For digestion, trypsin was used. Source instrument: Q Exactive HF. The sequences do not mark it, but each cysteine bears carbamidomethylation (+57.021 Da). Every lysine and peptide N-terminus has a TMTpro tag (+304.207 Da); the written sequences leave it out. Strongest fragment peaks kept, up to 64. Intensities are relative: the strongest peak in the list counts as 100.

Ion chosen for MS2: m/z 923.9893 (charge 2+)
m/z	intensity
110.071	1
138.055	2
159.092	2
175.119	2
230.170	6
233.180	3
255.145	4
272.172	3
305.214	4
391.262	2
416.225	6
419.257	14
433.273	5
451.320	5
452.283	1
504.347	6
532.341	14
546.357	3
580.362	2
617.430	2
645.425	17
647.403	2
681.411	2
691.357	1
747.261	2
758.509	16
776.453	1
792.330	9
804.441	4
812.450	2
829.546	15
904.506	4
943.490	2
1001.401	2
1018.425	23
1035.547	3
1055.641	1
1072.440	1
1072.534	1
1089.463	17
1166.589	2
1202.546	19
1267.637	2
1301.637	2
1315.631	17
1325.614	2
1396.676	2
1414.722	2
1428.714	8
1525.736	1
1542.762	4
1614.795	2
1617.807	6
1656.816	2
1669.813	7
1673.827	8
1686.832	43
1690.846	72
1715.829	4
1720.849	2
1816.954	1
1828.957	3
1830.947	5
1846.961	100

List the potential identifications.
NIILAPESCEGSPR (confidence 0.99)

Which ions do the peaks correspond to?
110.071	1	?
138.055	2	?
159.092	2	?
175.119	2	y1
230.170	6	?
233.180	3	?
255.145	4	y2-NH3
272.172	3	y2
305.214	4	tag ion
391.262	2	a1
416.225	6	y4
419.257	14	b1
433.273	5	?
451.320	5	?
452.283	1	?
504.347	6	a2
532.341	14	b2
546.357	3	?
580.362	2	?
617.430	2	a3
645.425	17	b3
647.403	2	?
681.411	2	?
691.357	1	?
747.261	2	?
758.509	16	b4
776.453	1	?
792.330	9	y7
804.441	4	?
812.450	2	?
829.546	15	b5
904.506	4	?
943.490	2	?
1001.401	2	y9-NH3
1018.425	23	y9
1035.547	3	?
1055.641	1	b7
1072.440	1	y10-NH3
1072.534	1	?
1089.463	17	y10
1166.589	2	?
1202.546	19	y11
1267.637	2	?
1301.637	2	?
1315.631	17	y12
1325.614	2	?
1396.676	2	?
1414.722	2	b10-NH3
1428.714	8	y13
1525.736	1	?
1542.762	4	?
1614.795	2	?
1617.807	6	?
1656.816	2	?
1669.813	7	?
1673.827	8	?
1686.832	43	?
1690.846	72	?
1715.829	4	?
1720.849	2	?
1816.954	1	?
1828.957	3	?
1830.947	5	?
1846.961	100	prec